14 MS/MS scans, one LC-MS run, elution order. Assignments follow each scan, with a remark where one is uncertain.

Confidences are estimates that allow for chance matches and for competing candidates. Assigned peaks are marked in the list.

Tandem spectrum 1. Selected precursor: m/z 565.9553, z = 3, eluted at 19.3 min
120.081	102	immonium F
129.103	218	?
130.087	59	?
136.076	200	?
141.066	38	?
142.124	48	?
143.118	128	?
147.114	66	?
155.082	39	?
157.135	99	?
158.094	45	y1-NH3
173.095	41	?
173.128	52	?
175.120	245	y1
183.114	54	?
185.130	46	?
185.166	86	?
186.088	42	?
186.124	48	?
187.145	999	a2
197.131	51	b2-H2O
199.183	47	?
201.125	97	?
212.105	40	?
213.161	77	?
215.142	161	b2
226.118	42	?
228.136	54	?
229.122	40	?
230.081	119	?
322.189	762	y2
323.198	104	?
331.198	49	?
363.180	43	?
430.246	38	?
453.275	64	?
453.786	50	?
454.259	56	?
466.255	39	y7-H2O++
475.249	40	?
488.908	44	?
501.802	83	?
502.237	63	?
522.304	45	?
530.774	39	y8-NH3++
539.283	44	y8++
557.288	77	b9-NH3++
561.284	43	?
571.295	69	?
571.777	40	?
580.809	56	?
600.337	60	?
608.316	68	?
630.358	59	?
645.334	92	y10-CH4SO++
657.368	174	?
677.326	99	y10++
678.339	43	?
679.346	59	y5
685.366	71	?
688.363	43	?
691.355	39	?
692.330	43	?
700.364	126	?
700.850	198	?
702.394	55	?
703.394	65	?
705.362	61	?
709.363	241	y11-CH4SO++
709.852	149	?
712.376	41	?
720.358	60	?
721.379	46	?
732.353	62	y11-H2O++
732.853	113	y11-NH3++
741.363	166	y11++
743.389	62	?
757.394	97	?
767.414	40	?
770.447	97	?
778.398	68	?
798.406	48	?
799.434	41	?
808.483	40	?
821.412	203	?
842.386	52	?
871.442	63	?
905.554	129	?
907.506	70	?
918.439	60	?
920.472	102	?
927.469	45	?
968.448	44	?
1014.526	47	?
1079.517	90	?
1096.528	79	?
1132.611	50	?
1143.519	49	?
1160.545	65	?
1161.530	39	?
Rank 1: TIQEM[Oxidation]QQK[Methyl]LEDFR
Confidence: 75%
Could also be: TIQE[Methyl]M[Oxidation]QQKLEDFR (prob. 10%)
Protein match: Alpha-actinin-4 (ACTN4, O43707)

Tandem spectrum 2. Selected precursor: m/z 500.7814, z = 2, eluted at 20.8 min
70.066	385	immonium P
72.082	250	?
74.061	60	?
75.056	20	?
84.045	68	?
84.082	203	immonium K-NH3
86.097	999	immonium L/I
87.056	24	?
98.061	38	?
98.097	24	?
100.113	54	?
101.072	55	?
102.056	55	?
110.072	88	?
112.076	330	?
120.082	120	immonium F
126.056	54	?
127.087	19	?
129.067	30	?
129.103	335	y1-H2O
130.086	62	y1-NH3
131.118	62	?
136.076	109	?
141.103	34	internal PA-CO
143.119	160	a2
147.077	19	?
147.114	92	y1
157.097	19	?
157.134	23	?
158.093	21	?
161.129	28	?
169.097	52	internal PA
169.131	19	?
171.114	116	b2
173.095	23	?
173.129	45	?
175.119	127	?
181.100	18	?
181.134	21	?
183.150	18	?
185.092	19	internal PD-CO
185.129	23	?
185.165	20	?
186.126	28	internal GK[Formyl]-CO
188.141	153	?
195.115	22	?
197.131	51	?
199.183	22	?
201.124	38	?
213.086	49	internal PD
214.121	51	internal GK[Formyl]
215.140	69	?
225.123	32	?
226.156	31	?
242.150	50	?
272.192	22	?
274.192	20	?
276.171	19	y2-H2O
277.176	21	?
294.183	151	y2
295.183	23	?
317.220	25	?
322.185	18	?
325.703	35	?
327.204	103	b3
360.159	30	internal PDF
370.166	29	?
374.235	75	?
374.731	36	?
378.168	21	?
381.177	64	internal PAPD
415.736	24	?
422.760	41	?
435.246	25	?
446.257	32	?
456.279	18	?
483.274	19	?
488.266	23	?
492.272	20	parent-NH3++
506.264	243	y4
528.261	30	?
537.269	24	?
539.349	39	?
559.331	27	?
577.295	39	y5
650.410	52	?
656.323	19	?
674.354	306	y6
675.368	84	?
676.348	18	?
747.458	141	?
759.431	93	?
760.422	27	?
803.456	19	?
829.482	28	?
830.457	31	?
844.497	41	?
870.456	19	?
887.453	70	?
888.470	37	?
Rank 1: IGK[Formyl]PAPDFK
Confidence: 90%
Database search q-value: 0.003; Protein match: Peroxiredoxin-2 (PRDX2, P32119)

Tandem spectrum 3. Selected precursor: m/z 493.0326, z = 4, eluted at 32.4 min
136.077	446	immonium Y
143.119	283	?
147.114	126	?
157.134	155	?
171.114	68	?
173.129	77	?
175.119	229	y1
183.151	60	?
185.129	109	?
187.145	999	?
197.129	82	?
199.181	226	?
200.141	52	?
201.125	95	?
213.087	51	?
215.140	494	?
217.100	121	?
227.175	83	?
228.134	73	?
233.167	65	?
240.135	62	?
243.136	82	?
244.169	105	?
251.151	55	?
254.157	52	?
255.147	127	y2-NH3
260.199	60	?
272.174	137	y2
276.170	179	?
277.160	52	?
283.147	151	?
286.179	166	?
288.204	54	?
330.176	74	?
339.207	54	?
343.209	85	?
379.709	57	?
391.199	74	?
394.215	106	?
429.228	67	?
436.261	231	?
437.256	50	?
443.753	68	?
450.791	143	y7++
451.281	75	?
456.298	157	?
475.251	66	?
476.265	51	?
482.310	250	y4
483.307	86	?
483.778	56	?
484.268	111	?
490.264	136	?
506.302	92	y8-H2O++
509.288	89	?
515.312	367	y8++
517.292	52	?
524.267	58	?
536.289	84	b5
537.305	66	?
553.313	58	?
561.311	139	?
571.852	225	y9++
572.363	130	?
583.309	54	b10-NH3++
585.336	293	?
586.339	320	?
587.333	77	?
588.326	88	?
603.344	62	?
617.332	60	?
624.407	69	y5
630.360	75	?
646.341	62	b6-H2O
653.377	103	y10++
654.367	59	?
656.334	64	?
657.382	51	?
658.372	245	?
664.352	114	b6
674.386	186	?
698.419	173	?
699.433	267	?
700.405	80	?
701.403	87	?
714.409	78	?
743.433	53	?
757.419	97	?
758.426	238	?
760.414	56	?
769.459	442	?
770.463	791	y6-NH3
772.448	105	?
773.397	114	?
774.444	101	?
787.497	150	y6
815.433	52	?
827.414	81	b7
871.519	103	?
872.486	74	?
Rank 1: VLHGEQYLELYK[Methyl]PLPR
Confidence: 85%
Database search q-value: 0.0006; Protein match: Peroxisomal multifunctional enzyme type 2 (HSD17B4, P51659)

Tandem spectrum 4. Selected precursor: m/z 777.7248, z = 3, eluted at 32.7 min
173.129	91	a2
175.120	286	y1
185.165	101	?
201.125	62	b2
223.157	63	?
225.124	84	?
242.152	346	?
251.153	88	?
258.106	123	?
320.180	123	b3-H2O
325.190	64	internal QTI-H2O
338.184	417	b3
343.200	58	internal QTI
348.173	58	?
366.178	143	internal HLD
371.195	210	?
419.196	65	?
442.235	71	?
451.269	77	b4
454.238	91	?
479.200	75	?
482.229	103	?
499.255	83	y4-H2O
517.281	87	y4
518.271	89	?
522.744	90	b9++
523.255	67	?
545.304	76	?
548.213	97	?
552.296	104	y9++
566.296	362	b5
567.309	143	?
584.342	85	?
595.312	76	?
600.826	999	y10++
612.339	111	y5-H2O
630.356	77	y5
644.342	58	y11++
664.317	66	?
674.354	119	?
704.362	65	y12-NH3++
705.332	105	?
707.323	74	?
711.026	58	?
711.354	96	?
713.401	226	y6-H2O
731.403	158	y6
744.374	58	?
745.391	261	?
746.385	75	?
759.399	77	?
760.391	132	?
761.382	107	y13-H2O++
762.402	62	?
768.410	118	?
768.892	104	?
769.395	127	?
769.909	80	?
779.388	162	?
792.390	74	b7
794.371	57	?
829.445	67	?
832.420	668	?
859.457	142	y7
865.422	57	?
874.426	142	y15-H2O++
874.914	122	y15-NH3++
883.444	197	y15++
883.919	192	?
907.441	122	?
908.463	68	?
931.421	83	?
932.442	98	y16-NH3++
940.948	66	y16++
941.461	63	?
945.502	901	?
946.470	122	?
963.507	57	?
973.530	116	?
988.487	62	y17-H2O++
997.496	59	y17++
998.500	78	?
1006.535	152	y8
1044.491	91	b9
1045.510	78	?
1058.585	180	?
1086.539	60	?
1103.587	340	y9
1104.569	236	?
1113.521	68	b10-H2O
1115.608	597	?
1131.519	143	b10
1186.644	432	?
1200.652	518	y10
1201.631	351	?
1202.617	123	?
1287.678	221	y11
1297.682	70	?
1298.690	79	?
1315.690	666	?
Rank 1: SLHLDPEN[Deamidated]HSPPFQTINVER
Confidence: 95%
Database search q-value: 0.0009; Protein match: Low-density lipoprotein receptor-related protein 2 (LRP2, P98164)

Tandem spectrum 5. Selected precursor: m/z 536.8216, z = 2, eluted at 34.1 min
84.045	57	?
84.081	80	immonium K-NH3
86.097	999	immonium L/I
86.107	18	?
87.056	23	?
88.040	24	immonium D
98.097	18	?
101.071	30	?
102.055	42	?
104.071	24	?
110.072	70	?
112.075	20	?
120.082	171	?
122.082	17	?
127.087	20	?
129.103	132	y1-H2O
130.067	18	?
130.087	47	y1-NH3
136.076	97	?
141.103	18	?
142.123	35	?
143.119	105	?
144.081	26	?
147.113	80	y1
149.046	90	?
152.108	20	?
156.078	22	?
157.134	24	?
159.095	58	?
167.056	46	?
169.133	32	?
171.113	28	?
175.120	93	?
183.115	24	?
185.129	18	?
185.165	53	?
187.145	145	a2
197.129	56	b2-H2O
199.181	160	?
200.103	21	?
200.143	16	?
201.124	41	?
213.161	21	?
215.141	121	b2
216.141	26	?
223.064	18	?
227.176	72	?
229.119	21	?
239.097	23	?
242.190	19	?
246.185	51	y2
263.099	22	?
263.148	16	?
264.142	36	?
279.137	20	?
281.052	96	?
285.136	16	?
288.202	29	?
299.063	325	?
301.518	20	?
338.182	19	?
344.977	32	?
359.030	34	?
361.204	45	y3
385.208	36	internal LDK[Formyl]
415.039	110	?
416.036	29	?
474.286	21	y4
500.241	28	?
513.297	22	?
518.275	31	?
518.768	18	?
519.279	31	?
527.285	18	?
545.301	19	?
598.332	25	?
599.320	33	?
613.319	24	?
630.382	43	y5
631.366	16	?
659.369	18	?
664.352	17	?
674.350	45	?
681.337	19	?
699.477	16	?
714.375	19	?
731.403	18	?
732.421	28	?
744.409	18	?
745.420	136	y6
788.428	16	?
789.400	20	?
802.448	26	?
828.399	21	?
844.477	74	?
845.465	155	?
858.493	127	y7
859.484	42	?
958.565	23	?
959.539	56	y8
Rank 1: LTLDK[Formyl]LDVK
Confidence: 90%
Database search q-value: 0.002; Protein match: Phosphoglycerate kinase 1 (PGK1, P00558)

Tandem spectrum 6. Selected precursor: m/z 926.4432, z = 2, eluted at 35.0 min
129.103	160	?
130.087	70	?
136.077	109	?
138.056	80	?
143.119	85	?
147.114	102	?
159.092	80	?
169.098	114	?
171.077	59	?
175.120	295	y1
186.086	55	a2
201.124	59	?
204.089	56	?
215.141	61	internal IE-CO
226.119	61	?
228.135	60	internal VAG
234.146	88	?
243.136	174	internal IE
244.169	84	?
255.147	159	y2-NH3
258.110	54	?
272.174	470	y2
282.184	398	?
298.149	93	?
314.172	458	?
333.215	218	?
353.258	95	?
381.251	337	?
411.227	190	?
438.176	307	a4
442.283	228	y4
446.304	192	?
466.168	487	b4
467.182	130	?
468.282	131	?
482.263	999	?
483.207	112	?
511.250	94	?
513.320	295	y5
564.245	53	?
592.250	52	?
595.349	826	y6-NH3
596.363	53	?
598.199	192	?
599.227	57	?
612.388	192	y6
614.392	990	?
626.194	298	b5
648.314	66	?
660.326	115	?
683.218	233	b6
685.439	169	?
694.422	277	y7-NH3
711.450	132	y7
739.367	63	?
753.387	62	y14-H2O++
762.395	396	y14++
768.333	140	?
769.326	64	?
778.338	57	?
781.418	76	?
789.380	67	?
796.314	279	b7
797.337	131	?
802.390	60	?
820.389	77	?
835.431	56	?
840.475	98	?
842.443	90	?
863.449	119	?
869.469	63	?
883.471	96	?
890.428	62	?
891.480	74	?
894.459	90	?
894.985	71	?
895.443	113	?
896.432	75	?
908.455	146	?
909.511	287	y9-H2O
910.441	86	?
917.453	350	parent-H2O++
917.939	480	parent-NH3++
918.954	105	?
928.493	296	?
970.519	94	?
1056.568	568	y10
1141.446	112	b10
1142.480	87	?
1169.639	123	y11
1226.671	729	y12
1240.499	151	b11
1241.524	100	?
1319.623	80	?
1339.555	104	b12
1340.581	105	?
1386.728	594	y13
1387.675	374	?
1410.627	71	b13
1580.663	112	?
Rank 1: [Formyl]-GQDHC[Carbamidomethyl]GIESEVVAGIPR
Confidence: 55%

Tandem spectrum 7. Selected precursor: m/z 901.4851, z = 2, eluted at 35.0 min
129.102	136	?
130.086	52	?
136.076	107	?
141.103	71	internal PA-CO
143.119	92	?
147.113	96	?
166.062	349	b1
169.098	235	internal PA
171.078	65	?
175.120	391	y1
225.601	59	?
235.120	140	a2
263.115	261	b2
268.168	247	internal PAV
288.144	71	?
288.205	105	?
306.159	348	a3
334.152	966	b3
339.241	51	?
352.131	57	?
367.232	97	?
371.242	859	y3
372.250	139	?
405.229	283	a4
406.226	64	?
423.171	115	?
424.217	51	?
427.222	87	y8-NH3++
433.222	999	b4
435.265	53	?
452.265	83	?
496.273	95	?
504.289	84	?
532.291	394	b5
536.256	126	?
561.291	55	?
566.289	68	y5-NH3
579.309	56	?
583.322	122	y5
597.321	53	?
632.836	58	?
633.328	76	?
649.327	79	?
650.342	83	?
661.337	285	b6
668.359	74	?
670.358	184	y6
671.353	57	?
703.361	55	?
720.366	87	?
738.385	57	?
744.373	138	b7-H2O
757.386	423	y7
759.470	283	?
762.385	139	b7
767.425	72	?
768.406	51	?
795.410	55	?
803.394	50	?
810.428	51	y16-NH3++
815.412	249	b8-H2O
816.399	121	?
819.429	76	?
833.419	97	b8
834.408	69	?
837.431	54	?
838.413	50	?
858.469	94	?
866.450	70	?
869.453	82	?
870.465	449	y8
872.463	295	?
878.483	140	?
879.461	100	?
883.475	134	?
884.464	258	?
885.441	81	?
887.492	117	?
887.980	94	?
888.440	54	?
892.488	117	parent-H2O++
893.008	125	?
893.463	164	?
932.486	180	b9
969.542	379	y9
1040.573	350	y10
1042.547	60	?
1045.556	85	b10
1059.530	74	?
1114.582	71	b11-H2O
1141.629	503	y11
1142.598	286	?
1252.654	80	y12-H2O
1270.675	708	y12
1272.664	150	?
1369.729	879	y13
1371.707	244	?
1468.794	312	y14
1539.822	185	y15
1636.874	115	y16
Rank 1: [Formyl]-HPAVVETAVISSPDPVR
Confidence: 90%
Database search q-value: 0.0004

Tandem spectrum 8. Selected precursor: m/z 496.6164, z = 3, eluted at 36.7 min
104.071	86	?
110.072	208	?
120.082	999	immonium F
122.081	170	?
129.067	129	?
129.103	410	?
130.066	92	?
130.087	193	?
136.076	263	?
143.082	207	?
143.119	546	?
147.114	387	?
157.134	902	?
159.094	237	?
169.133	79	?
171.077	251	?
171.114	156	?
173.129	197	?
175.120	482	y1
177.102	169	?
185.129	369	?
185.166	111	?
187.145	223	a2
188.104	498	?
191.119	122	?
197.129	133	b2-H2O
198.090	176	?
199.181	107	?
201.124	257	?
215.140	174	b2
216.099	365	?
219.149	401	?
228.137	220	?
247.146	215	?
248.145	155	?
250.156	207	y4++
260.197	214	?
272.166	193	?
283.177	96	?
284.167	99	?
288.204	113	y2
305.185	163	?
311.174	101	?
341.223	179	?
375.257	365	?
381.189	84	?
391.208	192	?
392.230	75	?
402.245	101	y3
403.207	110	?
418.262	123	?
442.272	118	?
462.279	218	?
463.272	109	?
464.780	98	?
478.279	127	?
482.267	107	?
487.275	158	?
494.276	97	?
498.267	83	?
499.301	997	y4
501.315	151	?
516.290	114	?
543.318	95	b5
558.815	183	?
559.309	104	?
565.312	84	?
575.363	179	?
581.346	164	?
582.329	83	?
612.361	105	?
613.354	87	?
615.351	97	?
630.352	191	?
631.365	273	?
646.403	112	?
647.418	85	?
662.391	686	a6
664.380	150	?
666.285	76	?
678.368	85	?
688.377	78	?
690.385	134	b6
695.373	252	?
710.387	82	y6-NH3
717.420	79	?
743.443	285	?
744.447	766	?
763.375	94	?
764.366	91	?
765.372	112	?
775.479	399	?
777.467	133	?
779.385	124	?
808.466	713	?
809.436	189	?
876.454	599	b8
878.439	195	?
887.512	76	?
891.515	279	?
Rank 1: LTAK[Methyl]DFADIPNLR
Confidence: 65%
Could also be: LTAKD[Methyl]FADIPNLR (prob. 20%)
Protein match: Mimecan (OGN, P20774)

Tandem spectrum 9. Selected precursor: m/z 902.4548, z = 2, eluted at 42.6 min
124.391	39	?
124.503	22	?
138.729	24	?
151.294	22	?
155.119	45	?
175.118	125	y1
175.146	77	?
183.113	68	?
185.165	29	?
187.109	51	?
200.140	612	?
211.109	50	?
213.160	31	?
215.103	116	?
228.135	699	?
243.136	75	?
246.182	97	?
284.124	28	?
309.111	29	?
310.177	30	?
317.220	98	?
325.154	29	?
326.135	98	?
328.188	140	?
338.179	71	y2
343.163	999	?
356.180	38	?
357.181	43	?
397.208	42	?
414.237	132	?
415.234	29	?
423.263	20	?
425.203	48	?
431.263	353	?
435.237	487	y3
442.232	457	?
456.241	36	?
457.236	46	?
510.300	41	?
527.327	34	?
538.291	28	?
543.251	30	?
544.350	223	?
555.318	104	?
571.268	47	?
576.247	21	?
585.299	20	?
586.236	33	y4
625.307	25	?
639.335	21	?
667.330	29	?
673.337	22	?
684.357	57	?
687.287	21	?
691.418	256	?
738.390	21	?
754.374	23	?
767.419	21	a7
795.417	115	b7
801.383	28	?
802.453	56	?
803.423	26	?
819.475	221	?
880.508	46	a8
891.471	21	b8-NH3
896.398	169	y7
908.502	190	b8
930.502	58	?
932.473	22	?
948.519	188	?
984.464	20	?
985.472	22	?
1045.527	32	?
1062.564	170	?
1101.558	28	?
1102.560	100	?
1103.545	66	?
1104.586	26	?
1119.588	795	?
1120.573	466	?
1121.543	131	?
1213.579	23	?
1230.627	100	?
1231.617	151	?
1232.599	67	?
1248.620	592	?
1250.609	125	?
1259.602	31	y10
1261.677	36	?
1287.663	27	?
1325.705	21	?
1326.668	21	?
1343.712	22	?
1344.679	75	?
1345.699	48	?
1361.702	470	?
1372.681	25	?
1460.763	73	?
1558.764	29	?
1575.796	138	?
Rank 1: LGPNYLHIPVNC[Trioxidation]PYR
Confidence: 35%

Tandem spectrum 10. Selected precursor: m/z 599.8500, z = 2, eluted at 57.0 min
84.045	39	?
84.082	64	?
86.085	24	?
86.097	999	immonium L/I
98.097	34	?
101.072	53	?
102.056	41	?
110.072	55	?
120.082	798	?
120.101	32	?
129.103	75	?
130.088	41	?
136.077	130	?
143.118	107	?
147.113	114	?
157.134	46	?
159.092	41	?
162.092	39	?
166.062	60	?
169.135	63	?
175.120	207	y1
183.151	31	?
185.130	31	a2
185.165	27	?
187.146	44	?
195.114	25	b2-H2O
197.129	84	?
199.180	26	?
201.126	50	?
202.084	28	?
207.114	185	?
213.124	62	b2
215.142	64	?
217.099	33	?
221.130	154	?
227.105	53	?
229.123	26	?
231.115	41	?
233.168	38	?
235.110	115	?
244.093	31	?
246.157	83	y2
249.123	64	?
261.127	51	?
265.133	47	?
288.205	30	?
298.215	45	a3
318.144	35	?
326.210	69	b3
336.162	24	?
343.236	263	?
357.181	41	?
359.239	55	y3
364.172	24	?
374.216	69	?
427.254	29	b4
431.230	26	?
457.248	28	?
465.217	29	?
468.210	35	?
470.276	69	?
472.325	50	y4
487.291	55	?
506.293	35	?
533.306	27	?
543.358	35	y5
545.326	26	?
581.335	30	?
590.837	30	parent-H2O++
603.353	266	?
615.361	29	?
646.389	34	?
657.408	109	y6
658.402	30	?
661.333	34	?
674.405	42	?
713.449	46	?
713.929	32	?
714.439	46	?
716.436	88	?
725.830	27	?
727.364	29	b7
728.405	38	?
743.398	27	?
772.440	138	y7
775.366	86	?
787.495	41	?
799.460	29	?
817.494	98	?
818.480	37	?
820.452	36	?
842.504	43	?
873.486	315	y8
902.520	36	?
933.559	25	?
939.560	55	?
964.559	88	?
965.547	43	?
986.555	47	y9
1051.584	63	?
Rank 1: [Formyl]-IALTDNALIAR
Confidence: 85%
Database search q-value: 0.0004; Protein match: Large ribosomal subunit protein uL30 (RPL7, P18124)

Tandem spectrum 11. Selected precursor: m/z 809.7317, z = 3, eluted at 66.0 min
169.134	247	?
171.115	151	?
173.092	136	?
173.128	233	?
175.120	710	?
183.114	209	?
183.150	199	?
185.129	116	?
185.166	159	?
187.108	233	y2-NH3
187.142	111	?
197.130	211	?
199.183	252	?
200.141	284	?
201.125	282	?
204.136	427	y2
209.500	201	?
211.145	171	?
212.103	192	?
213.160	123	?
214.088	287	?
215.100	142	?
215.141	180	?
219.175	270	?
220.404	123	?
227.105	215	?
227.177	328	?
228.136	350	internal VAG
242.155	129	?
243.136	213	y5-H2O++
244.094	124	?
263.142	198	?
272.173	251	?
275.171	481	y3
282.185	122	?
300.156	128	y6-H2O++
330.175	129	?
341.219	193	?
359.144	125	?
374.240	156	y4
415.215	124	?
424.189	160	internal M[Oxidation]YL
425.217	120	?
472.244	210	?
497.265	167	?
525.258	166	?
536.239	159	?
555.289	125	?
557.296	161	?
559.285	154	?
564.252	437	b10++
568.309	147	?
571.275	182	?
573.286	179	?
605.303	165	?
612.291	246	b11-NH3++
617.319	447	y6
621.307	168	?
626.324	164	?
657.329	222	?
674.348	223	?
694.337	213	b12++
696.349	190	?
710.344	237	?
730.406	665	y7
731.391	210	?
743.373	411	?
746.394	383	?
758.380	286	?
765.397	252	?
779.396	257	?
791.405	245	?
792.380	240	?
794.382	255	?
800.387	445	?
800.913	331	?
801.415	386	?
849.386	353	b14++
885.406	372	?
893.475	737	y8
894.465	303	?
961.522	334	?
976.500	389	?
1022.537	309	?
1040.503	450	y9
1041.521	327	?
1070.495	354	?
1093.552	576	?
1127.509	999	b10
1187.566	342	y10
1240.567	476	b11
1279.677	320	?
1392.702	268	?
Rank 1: DGTTH[Carbamidomethyl]QTSLELFM[Oxidation]YLNEVAGK
Confidence: 60%
Could also be: DGTTHQTSLE[Carbamidomethyl]LFM[Oxidation]YLNEVAGK (prob. 5%)

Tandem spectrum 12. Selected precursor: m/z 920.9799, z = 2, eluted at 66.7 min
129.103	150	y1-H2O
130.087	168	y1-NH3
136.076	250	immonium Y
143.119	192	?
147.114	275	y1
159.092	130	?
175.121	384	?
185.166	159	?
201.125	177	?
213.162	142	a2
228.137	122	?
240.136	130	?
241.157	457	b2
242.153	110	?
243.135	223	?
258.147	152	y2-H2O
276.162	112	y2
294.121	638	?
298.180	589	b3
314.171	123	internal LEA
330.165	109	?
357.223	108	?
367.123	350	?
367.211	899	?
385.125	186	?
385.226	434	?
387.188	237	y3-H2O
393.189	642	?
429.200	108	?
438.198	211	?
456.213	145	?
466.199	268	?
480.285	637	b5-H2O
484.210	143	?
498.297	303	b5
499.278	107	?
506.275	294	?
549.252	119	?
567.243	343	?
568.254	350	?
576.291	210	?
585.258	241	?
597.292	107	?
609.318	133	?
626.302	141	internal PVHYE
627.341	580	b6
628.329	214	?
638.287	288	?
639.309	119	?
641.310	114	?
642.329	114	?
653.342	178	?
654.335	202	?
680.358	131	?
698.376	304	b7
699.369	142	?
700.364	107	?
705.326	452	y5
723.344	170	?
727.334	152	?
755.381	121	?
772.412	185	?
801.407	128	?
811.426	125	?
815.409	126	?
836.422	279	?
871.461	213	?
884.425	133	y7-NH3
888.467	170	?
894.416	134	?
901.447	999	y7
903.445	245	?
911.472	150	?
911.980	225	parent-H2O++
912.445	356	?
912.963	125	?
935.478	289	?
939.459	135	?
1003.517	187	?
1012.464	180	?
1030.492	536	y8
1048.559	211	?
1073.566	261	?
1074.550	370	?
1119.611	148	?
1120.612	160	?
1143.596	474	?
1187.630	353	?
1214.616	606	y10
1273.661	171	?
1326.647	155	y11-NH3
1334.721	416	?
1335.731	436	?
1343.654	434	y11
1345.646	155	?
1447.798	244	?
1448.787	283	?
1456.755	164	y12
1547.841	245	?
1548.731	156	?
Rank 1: [Formyl]-VLGSLEALEPVHYEEK
Confidence: 80%

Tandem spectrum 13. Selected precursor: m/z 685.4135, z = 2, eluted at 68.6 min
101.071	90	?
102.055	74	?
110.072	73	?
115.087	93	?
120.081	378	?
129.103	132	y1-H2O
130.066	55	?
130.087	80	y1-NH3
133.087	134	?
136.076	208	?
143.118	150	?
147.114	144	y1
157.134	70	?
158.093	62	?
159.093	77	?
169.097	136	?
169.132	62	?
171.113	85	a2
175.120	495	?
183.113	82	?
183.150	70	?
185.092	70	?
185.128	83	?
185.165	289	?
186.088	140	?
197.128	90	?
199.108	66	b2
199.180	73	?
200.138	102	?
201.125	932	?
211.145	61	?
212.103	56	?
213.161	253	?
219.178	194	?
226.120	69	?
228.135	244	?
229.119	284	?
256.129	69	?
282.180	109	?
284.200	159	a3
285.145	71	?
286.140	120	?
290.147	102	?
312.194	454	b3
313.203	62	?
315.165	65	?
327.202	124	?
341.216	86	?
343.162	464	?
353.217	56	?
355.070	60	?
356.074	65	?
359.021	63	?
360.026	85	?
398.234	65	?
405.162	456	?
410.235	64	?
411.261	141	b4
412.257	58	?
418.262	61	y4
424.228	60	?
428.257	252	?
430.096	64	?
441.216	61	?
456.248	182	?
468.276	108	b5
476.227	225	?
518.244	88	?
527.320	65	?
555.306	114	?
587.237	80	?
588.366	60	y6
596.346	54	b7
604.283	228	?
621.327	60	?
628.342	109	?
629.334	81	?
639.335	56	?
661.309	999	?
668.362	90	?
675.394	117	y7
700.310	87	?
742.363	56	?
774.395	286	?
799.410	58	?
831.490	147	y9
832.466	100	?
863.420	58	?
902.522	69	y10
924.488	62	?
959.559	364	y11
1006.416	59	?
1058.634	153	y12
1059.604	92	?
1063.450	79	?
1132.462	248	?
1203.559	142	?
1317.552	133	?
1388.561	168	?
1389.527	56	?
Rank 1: [Formyl]-VAIVGAGVSGLASIK
Confidence: 90%
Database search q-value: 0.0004; Protein match: Flavin-containing monooxygenase 1 (FMO1, Q01740)

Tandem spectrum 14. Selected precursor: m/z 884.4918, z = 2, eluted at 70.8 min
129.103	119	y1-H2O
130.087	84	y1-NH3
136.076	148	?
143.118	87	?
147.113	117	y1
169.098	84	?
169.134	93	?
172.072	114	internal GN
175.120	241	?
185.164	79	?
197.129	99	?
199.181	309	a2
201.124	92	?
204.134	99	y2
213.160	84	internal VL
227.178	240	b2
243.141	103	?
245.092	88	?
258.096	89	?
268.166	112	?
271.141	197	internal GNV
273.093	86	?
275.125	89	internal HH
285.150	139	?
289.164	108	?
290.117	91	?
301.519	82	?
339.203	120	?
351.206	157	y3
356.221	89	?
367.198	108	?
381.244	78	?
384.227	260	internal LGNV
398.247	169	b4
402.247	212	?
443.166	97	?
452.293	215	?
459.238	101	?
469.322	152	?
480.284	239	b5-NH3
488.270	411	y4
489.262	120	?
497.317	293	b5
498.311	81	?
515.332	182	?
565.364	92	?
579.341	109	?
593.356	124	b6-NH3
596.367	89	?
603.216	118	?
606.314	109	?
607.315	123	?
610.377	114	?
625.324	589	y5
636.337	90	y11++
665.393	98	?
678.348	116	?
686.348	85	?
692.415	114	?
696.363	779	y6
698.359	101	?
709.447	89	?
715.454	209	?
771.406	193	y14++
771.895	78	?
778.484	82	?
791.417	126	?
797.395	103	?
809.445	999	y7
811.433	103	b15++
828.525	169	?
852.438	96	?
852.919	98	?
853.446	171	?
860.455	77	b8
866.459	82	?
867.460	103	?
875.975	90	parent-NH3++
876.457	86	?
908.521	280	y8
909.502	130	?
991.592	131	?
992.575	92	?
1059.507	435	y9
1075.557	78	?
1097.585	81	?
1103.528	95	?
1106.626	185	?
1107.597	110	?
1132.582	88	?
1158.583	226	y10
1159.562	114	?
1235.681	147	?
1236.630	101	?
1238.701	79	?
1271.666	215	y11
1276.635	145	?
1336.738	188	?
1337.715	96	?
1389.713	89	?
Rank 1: LLGNVLVC[Trioxidation]VLAHHFGK
Confidence: 90%
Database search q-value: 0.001; Protein match: Hemoglobin subunit beta (HBB, P68871)

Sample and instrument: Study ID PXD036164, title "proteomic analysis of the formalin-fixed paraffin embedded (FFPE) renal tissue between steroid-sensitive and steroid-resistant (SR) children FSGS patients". Sample from Homo sapiens. FFPE sections deparaffinized (xylene, ethanol series), lysed/reduced/alkylated at 99°C, trypsin digested, C18 desalted; EASY-nLC 1200 C18 75 min gradient on Q Exactive HF-X, DDA, HCD. Peptides were produced with trypsin as the protease. Peptide fragmentation: HCD.